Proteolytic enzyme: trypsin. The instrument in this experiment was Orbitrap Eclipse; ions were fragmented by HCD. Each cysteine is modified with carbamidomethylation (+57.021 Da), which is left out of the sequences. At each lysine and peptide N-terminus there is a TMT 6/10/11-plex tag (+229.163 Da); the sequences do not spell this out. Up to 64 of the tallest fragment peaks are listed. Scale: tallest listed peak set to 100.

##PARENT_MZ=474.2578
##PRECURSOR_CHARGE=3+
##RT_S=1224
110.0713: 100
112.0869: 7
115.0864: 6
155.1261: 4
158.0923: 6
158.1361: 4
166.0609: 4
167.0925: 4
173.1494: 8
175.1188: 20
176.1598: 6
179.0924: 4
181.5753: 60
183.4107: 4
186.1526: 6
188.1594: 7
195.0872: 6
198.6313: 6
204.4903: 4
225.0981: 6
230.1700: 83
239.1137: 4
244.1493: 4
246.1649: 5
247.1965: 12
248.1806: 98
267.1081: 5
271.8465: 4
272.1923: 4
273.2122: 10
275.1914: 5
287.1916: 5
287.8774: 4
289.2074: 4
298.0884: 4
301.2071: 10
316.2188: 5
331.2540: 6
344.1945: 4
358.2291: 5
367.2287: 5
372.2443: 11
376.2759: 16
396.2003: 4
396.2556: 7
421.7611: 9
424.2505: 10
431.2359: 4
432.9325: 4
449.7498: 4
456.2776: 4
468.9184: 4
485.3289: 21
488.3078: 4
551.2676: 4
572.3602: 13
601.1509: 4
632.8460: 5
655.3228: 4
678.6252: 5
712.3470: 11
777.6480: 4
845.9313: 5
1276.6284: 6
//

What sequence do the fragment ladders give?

For precursor m/z 474.2578 and charge 3+: neutral mass 1419.752 Da.

y ladder (C-terminus first), start = water + proton (19.018):
y1 175.1188: +156.1010 = R
y3 431.2359: +256.1171 = perhaps Q + Q
y5 655.3228: +224.0869 = tentatively H + S, order unknown
y6 712.3470: +57.0242 = G
MH+ exceeds the last y ion by 708.41, corresponding to a gap of unknown composition

From the N-terminus, the b series, with one proton (1.007) as its origin:
b1 301.2071: +300.1998 = A with the terminal +229.16
b2 372.2443: +71.0372 = A
b3 485.3289: +113.0846 = L/I
b4 572.3602: +87.0313 = S

Given the precursor mass, the b ion at 572.3602 and the y ion at 712.3470 break bonds that are 137.06 apart: H

From these steps alone: AALSHG[gap 224.0869][gap 256.1171]R. L = Leu or Ile.

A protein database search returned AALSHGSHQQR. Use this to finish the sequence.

Gap 224.0869 -> SH (224.091)
Gap 256.1171 -> QQ (256.117)
Total: 1419.753 Da calculated, 1419.752 Da from the precursor.

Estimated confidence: 99%
Peak annotations:
m/z 110.0713: imm. H
m/z 112.0869: imm. R-NH3
m/z 158.0923: y1-NH3
m/z 175.1188: y1
m/z 230.1700: cleaved tag
m/z 273.2122: a1
m/z 301.2071: b1
m/z 372.2443: b2
m/z 431.2359: y3
m/z 485.3289: b3
m/z 551.2676: y4-NH3
m/z 572.3602: b4
m/z 655.3228: y5
m/z 712.3470: y6